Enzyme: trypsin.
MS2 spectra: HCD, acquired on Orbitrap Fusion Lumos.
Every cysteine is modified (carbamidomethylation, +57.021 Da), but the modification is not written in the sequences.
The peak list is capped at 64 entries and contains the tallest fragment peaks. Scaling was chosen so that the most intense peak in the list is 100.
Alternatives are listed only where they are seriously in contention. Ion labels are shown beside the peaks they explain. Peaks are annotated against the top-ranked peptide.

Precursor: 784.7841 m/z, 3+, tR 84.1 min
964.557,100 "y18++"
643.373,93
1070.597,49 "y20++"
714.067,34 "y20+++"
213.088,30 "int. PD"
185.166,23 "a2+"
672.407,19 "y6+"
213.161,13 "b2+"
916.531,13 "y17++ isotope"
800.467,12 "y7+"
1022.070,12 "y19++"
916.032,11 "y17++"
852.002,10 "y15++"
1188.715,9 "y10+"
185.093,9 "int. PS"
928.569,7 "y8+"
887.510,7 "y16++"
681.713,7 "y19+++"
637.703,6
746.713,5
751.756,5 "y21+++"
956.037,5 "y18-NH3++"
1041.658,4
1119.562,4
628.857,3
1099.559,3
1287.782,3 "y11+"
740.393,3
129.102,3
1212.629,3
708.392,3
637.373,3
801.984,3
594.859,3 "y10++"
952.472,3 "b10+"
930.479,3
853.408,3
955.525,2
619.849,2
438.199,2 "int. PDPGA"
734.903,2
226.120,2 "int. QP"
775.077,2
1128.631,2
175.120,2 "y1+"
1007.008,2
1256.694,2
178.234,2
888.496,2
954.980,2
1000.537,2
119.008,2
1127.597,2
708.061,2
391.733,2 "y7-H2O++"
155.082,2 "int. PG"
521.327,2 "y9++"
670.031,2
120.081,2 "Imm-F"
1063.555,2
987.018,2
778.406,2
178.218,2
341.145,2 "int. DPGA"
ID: VLPDPGATSNLVFLKQPSSLIR
Est. probability: 99%
Could also be: nothing close
Theoretical neutral mass: 2351.3213 Da
Backbone bonds with an ion: 15 of 21